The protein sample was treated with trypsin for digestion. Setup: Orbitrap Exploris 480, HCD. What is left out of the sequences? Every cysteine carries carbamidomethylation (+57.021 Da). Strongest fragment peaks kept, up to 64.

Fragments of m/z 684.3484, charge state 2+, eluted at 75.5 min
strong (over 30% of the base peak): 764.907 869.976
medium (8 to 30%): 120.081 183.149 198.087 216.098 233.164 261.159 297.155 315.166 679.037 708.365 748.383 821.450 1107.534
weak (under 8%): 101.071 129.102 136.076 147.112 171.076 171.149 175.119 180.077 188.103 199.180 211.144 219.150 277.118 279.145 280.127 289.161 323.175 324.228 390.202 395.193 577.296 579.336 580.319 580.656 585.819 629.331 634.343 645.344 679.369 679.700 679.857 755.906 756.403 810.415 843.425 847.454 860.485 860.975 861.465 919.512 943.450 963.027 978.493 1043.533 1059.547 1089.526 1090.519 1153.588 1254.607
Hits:
1. LFEMVNSTDLAK, 99%
Matched intensity: 21%; Residues the ladder does not order: S7-A11
Ion assignments: imm F = 120.081 | y1-H2O = 129.102 | y1 = 147.112 | a2 = 233.164 | b2 = 261.159 | b3 = 390.202 | y6 = 634.343 | y7 = 748.383 | y8 = 847.454 | y9 = 978.493 | y10-H2O = 1089.526 | y10-NH3 = 1090.519 | y10 = 1107.534 | y11 = 1254.607